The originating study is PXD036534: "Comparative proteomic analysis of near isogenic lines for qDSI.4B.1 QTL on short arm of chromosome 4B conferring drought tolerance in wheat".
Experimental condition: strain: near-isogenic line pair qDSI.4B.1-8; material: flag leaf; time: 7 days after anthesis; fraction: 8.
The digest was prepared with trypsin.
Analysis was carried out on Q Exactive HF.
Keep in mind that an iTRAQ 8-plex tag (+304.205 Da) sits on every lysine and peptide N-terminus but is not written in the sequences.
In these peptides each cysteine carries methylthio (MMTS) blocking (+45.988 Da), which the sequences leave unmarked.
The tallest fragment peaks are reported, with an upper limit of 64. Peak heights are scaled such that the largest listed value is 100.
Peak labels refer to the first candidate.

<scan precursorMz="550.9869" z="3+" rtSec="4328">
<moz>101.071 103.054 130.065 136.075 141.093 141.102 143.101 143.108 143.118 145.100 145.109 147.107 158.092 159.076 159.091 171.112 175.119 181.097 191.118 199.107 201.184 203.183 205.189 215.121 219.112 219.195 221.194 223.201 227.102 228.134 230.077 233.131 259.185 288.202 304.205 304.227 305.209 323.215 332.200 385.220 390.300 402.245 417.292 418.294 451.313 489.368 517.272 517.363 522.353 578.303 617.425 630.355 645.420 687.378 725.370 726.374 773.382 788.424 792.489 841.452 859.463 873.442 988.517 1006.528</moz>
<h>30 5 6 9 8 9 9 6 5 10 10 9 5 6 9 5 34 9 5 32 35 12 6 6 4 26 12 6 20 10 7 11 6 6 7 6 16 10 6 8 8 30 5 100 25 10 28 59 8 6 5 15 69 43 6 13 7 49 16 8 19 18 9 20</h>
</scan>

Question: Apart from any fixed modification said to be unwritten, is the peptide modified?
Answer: No, there is none to report.

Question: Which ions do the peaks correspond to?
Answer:
  175.119 y(1) +R
  288.202 y(2) +I
  402.245 y(3) +N
  517.272 y(4) +D
  630.355 y(5) +I
  687.378 y(6) +G
  788.424 y(7) +T
  859.463 y(8) +A
  1006.528 y(9) +F
  418.294 b(1) +L
  517.363 b(2) +V
  645.420 b(3) +Q
  792.489 b(4) +F
  158.092 y(1)-NH3
  385.220 y(3)-NH3
  841.452 y(8)-H2O
  988.517 y(9)-H2O
  390.300 a(1)
  489.368 a(2)
  617.425 a(3)
  143.118 internal-GI-CO
  159.076 internal-TG
  171.112 internal-GI
  191.118 internal-FA-CO
  219.112 internal-FA
  228.134 internal-VQ
  230.077 internal-DN
  101.071 Q immonium

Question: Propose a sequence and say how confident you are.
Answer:
#1 LVQFATGIDNIR - secure

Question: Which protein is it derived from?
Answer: asparagine--tRNA ligase (LOC123044818, A0A3B6C4Q0), residues 511 to 522 (not unique: other genes encoding it, 4).

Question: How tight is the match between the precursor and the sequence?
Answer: Against the calculated m/z of 550.9875, the error is -1.1 ppm.

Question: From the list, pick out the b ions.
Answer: b1, b2, b3 and b4.